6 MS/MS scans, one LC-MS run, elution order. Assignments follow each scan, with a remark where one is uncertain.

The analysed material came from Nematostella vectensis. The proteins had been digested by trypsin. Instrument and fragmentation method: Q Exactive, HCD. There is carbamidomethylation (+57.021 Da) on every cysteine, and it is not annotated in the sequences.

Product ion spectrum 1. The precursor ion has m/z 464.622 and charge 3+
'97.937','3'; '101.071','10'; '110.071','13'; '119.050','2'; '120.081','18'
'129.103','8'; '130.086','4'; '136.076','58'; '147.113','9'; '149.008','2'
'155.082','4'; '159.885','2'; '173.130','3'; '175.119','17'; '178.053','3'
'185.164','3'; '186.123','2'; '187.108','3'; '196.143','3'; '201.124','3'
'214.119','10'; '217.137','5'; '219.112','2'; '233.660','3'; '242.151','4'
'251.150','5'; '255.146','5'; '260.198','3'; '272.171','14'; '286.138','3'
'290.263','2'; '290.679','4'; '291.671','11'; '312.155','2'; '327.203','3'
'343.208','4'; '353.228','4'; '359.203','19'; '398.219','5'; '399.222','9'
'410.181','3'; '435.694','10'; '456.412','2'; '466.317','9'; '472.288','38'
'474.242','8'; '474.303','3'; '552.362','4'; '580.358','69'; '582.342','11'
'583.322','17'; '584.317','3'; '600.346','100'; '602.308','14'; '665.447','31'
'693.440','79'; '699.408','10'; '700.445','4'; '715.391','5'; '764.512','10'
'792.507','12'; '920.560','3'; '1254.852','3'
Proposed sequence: (+26.02)-RGILNLVQISPR
Match confidence: medium
Peak assignments: 600.35 is y5, 693.44 is b6, 580.36 is b5, 472.29 is y4, 665.45 is a6, 359.20 is y3, 583.32 is y5-NH3, 175.12 is y1, 272.17 is y2, 792.51 is b7, 291.67 is y5-H2O++, 101.07 is Q immonium, 699.41 is y6, 764.51 is a7, 466.32 is b4, 255.15 is y2-NH3, 353.23 is b3, 552.36 is a5, 242.15 is internal QI, 290.68 is b5++, 233.66 is b4++, 327.20 is internal NLV, 920.56 is b8, 173.13 is internal IS-CO, 201.12 is internal IS

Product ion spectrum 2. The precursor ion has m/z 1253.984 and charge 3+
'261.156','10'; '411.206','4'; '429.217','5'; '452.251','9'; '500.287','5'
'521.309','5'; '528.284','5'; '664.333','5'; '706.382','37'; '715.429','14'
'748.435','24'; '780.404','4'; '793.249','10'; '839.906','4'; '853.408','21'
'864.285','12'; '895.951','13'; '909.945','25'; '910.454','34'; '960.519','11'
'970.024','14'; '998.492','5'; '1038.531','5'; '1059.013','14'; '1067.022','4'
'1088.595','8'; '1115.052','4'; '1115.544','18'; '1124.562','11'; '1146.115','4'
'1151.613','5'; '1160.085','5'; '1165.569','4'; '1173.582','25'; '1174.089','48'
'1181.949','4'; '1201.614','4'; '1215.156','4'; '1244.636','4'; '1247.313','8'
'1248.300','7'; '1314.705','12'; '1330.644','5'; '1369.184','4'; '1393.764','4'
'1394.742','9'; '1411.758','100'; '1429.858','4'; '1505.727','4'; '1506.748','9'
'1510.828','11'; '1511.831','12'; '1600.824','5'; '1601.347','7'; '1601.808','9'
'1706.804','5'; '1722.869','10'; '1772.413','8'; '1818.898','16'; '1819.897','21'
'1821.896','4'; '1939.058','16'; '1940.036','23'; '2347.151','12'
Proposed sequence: TIVGSVSEFCLHHTHIPMSIVPPEKPDGLGFINK as its M+3 isotope
Match confidence: fairly high
PTMs: only the fixed ones | Theoretical neutral mass: 3755.9168 Da | Explained intensity: 62% | Residues the ladder does not order: T1-H12, H13-H15, P17-I20, P23-K25, P26-D27, G28-G30, F31-I32, N33-K34
Peak assignments: 1411.76 is y13, 1174.09 is b21++ M+1, 706.38 is y13++, 910.45 is b16++ M+1, 1173.58 is b21++, 909.95 is b16++, 748.44 is y7, 1819.90 is b16 M+1, 853.41 is b15++, 1818.90 is b16, 970.02 is y18++, 1511.83 is y14 M+1, 1314.71 is y12, 1510.83 is y14, 960.52 is y9, 261.16 is y2, 1394.74 is y13-NH3, 452.25 is internal PPEK, 1247.31 is p-NH3+++, 528.28 is internal PMSIV, 1330.64 is b12, 664.33 is internal PPEKPD, 521.31 is y4, 429.22 is internal IPMS, 1115.05 is b20-H2O++

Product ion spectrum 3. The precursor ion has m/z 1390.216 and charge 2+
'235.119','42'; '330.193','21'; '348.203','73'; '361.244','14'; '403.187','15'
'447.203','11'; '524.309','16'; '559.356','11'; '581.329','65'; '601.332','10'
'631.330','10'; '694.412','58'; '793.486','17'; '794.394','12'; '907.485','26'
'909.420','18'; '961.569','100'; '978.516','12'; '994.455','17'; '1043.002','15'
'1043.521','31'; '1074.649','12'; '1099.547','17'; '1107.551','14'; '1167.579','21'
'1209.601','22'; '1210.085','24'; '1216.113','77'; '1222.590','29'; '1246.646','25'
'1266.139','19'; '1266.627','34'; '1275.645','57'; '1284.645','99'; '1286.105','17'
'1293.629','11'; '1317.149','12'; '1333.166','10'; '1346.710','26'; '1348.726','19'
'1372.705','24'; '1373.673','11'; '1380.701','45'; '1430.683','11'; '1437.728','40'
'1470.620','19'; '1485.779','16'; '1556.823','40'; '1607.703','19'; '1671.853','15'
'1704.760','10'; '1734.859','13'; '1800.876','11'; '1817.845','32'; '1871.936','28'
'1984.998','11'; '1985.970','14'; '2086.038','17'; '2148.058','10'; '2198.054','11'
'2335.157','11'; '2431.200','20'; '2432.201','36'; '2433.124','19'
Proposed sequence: LPHPWYIAEDAHCNLPAVLGYLTK as its M+1 isotope
Match confidence: high
PTMs: only the fixed ones | Theoretical neutral mass: 2777.3999 Da | Explained intensity: 76% | Residues the ladder does not order: C13-N14, P16-A17, T23-K24
Peak assignments: 961.57 is y9, 1284.65 is y22++, 1216.11 is y21++, 348.20 is b3, 581.33 is y5, 694.41 is y6, 1275.65 is y22-H2O++, 1380.70 is p-H2O++, 235.12 is internal PH, 1556.82 is y14, 2432.20 is y21 M+1, 1817.85 is b15, 1222.59 is b10, 1871.94 is y17, 907.49 is b7, 1209.60 is b21++, 330.19 is b3-H2O, 1167.58 is y20++, 2431.20 is y21, 1348.73 is y12, 1266.14 is b22++, 909.42 is b15++, 793.49 is y7, 1099.55 is b19++, 1485.78 is y13, 524.31 is y4, 1671.85 is y15, 1043.00 is b18++, 361.24 is y3, 1985.97 is b17, 1107.55 is b9, 978.52 is b8, 794.39 is b6, 1074.65 is y10, 1985.00 is y18, 1430.68 is b12, 447.20 is internal PWY, 1800.88 is y16, 2198.05 is b19, 1293.63 is b11, 1333.17 is y23++, 631.33 is b5, 601.33 is internal PAVLGY, 1704.76 is b14, 2148.06 is y19

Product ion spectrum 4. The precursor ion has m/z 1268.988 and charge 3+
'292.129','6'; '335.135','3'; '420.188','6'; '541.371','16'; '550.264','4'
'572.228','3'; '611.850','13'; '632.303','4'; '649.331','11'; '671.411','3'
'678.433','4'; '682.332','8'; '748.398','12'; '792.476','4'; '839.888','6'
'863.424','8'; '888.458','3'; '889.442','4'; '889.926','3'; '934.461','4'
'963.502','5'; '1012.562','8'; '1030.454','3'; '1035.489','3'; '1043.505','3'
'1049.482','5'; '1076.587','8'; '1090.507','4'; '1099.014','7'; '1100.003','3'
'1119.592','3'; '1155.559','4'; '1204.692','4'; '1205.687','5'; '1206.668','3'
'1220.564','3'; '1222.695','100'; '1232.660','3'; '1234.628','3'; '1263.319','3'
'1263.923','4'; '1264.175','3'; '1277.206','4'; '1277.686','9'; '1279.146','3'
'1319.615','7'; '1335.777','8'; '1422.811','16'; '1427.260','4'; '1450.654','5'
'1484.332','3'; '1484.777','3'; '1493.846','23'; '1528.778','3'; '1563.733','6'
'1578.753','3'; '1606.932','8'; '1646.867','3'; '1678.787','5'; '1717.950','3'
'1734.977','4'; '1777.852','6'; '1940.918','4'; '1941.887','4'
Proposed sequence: SKGNYVVDADGNVMLDVYQQIASIPLGYNHPALLK as its M+2 isotope
Match confidence: high
PTMs: none | Theoretical neutral mass: 3801.9400 Da | Explained intensity: 77% | Residues the ladder does not order: S1-Y5, G11-N12, P25-L26, G27-Y28, P31-K35
Peak assignments: 1222.70 is y11, 1493.85 is y14, 541.37 is y5, 1422.81 is y13, 611.85 is y11++, 748.40 is b7, 649.33 is b6, 1012.56 is y9, 863.42 is b8, 1335.78 is y12, 682.33 is internal PLGYNH, 1606.93 is y15, 1099.01 is b20++, 1319.62 is b13, 1777.85 is b17, 420.19 is internal YQQ, 292.13 is internal YQ, 1563.73 is b15, 839.89 is b16++, 1049.48 is b10, 1450.65 is b14, 1205.69 is y11-NH3, 1678.79 is b16, 1940.92 is b18, 678.43 is y6, 550.26 is b5, 889.44 is b17++, 792.48 is y7, 1734.98 is y16, 934.46 is b9, 1090.51 is b20-NH3++, 632.30 is b6-NH3, 1155.56 is b21++, 335.14 is internal GNY, 1220.56 is b12, 1717.95 is y16-NH3

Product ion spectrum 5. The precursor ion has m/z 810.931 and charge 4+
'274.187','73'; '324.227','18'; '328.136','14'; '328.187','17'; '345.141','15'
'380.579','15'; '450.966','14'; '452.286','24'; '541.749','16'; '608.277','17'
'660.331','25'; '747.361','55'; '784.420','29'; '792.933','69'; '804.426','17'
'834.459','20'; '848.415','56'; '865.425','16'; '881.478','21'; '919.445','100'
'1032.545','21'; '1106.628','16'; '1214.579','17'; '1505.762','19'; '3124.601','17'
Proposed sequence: KWEGNPADTTLVDLLPLLQTIATSGVDDVR as its M+3 isotope
Match confidence: very low
Runners-up: KWEGN(+0.98)PADTTLVDLLPLLQTIATSGVDDVR as its M+2 isotope - very low
Deamidation and a 13C precursor both add about 1 Da.
Peak assignments, taking the likeliest candidate: 919.45 is y9, 274.19 is y2, 792.93 is y15++, 848.42 is y8, 747.36 is y7, 784.42 is y15-NH3++, 660.33 is y6, 452.29 is internal PLLQ, 1032.55 is y10, 324.23 is internal LLP, 328.19 is internal LVD, 541.75 is b10-H2O++

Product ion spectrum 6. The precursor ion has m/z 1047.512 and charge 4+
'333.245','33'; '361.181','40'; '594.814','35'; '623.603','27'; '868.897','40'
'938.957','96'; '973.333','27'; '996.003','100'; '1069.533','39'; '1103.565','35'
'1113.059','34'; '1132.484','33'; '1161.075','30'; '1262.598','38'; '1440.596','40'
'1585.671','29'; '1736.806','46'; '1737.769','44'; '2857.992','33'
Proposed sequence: TMFPGFIEPHQHAIQ(+0.98)AAIFSILPSISGYECFSYAEVK
Match confidence: very low
Runners-up: TMFPGFIEPHQ(+0.98)HAIQAAIFSILPSISGYECFSYAEVK - very low
The fragments leave the site open.
Peak assignments, taking the likeliest candidate: 996.00 is b18++, 1736.81 is y15, 868.90 is y15++, 1069.53 is b19++, 1113.06 is b20++, 1132.48 is y9, 1161.08 is b21-NH3++